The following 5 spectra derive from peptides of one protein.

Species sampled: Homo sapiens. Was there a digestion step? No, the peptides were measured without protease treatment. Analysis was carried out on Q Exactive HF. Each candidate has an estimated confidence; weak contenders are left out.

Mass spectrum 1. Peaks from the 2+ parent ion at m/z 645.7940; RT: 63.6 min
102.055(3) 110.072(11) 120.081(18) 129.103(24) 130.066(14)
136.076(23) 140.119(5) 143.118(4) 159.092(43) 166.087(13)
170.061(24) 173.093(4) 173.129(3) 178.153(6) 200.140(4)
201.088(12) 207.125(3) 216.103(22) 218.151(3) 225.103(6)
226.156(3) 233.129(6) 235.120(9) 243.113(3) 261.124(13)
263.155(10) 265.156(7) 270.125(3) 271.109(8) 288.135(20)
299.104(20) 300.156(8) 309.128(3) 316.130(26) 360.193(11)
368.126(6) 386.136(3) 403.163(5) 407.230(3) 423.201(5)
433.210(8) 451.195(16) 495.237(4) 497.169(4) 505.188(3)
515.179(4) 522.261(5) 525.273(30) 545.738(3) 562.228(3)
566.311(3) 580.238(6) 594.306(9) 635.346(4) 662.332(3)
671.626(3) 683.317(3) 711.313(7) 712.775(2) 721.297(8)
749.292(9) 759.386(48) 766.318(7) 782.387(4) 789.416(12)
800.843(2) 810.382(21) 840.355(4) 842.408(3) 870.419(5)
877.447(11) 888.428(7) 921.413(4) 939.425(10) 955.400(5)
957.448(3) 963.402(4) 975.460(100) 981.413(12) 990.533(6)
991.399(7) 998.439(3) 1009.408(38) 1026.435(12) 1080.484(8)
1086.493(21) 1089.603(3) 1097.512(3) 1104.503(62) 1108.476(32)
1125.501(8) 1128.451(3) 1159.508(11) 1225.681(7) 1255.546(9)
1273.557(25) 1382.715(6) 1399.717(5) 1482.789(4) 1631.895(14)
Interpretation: WESEPHPYVF
Assignment confidence: high, 99%
Marked peaks: [(166.087, "y1"), (265.156, "y2"), (525.273, "y4"), (662.332, "y5"), (759.386, "y6"), (888.428, "y7"), (975.460, "y8"), (1104.503, "y9"), (316.130, "b2"), (403.163, "b3"), (766.318, "b6"), (1026.435, "b8"), (1125.501, "b9"), (870.419, "y7-H2O"), (957.448, "y8-H2O"), (1086.493, "y9-H2O"), (288.135, "a2"), (998.439, "a8"), (1097.512, "a9"), (207.125, "internal PH-CO"), (233.129, "internal PY-CO"), (235.120, "internal PH"), (261.124, "internal PY"), (360.193, "internal PYV"), (451.195, "internal SEPH"), (495.237, "internal PHPY"), (594.306, "internal PHPYV"), (102.055, "imm(E)"), (110.072, "imm(H)"), (120.081, "imm(F)"), (136.076, "imm(Y)"), (159.092, "imm(W)")]

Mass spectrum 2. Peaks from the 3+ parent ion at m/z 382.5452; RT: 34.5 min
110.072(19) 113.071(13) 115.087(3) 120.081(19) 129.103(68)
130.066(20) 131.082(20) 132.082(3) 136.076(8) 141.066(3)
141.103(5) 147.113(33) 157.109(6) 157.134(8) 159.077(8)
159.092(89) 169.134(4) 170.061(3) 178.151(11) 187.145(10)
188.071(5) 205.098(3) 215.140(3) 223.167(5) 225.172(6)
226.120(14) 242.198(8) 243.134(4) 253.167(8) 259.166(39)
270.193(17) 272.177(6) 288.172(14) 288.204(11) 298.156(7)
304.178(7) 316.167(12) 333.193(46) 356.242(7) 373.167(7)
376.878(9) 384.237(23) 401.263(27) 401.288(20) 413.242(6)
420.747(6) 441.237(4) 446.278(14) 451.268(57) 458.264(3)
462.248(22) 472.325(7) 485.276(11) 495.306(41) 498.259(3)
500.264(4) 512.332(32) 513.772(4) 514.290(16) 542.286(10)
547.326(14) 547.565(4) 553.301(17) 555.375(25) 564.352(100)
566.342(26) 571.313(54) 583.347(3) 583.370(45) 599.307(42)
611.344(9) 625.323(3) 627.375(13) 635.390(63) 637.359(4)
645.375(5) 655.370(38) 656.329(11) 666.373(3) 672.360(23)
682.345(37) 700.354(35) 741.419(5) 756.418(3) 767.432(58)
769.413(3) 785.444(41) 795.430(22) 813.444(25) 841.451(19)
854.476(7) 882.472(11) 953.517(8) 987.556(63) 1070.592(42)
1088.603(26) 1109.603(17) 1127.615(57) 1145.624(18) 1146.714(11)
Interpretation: GTFRHTLWK
Assignment confidence: high, 99%
Marked peaks: [(147.113, "y1"), (333.193, "y2"), (446.278, "y3"), (547.326, "y4"), (420.747, "y6++"), (987.556, "y7"), (1088.603, "y8"), (159.077, "b2"), (462.248, "b4"), (599.307, "b5"), (700.354, "b6"), (813.444, "b7"), (500.264, "b8++"), (129.103, "y1-H2O"), (316.167, "y2-NH3"), (666.373, "y5-H2O"), (485.276, "y7-H2O++"), (1070.592, "y8-H2O"), (141.066, "b2-H2O"), (682.345, "b6-H2O"), (795.430, "b7-H2O"), (131.082, "a2"), (571.313, "a5"), (672.360, "a6"), (785.444, "a7"), (1145.624, "prec"), (441.237, "internal FRH"), (542.286, "internal TFRH"), (110.072, "imm(H)"), (120.081, "imm(F)"), (159.092, "imm(W)")]

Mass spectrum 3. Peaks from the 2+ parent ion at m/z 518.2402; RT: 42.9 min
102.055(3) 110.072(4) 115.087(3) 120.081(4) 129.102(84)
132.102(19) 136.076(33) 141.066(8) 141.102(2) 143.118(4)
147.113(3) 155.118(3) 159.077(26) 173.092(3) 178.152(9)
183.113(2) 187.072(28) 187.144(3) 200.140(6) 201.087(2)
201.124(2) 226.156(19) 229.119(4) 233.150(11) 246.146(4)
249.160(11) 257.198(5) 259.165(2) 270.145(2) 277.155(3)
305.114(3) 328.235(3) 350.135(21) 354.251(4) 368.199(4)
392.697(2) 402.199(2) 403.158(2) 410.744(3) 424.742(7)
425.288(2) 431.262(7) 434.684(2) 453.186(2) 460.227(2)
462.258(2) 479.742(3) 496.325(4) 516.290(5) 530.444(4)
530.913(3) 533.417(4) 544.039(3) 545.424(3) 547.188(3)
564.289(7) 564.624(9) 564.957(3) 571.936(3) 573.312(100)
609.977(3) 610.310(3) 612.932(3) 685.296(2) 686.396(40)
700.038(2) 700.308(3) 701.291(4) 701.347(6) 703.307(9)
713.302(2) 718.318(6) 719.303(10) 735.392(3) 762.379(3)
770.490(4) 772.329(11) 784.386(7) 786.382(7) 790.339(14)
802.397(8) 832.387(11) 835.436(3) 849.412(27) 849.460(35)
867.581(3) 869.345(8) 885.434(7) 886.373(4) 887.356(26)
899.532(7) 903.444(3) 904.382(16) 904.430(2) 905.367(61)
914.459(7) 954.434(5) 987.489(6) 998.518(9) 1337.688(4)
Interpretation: GESKWDSNI
Assignment confidence: high, 99%
Marked peaks: [(132.102, "y1"), (246.146, "y2"), (762.379, "y6"), (849.412, "y7"), (187.072, "b2"), (402.199, "b4"), (703.307, "b6"), (790.339, "b7"), (904.382, "b8"), (229.119, "y2-NH3"), (832.387, "y7-NH3"), (685.296, "b6-H2O"), (772.329, "b7-H2O"), (886.373, "b8-H2O"), (887.356, "b8-NH3"), (159.077, "a2"), (102.055, "imm(E)")]

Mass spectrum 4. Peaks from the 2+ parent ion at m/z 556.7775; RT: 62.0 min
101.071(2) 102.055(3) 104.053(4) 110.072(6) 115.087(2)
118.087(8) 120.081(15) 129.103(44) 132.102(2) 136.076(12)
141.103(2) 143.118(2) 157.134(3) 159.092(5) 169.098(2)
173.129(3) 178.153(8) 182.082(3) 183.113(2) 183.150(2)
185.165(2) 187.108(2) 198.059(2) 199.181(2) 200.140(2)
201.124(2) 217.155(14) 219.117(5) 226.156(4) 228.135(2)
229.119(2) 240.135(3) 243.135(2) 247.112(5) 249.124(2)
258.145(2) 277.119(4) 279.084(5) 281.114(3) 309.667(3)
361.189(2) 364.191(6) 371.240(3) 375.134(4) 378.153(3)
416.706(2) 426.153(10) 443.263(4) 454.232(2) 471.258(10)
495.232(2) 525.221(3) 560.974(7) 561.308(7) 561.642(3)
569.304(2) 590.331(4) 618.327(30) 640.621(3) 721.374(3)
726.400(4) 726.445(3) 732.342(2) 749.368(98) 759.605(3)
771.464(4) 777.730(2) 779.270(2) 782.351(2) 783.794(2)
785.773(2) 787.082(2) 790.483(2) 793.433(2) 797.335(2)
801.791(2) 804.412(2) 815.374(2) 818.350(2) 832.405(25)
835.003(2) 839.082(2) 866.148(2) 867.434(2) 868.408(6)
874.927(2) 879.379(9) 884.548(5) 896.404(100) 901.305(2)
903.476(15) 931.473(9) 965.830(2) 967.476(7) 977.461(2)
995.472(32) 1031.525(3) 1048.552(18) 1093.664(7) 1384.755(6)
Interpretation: KENVFMM(+15.99)VV
Assignment confidence: high, 99%
Marked peaks: [(118.087, "y1"), (217.155, "y2"), (364.191, "y3"), (495.232, "y4"), (258.145, "b2"), (471.258, "b4"), (618.327, "b5"), (309.667, "b5++"), (749.368, "b6"), (896.404, "b7"), (995.472, "b8"), (240.135, "b2-H2O"), (454.232, "b4-NH3"), (732.342, "b6-NH3"), (832.405, "b7-CH4SO"), (879.379, "b7-NH3"), (931.473, "b8-CH4SO"), (977.461, "b8-H2O"), (443.263, "a4"), (590.331, "a5"), (721.374, "a6"), (868.408, "a7"), (967.476, "a8"), (219.117, "internal M(+15.99)V-CO"), (247.112, "internal M(+15.99)V"), (279.084, "internal MM(+15.99)"), (361.189, "internal NVF"), (378.153, "internal MM(+15.99)V"), (426.153, "internal FMM(+15.99)"), (525.221, "internal VFMM(+15.99)"), (102.055, "imm(E)"), (104.053, "imm(M)"), (120.081, "imm(F)")]

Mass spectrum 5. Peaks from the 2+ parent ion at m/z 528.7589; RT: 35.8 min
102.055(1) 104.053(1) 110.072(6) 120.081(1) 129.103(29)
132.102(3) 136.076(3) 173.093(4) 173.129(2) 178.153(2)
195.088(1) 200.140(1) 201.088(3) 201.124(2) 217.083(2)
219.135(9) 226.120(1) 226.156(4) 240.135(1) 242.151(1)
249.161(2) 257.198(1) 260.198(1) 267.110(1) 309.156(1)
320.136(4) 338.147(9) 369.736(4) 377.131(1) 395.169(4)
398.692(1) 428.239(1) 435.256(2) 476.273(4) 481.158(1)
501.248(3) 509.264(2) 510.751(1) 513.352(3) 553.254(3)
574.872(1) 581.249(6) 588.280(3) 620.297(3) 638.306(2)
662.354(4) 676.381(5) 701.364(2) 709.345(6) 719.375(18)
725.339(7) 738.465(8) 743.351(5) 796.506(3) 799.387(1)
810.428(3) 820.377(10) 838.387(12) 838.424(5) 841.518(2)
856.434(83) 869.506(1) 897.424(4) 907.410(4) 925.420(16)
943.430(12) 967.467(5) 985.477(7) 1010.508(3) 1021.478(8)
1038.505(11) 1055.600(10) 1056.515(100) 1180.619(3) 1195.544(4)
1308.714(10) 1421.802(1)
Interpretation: AEHGWKESL
Assignment confidence: high, 99%
Marked peaks: [(132.102, "y1"), (219.135, "y2"), (476.273, "y4"), (662.354, "y5"), (719.375, "y6"), (856.434, "y7"), (985.477, "y8"), (201.088, "b2"), (338.147, "b3"), (395.169, "b4"), (581.249, "b5"), (709.345, "b6"), (838.387, "b7"), (925.420, "b8"), (201.124, "y2-H2O"), (701.364, "y6-H2O"), (838.424, "y7-H2O"), (967.467, "y8-H2O"), (320.136, "b3-H2O"), (820.377, "b7-H2O"), (907.410, "b8-H2O"), (173.093, "a2"), (553.254, "a5"), (897.424, "a8"), (1056.515, "prec"), (195.088, "internal HG"), (217.083, "internal ES"), (267.110, "internal EH"), (501.248, "internal GWKE"), (509.264, "internal HGWK"), (102.055, "imm(E)"), (110.072, "imm(H)")]

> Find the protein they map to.
E3 ubiquitin-protein ligase RNF213 (RNF213, Q63HN8).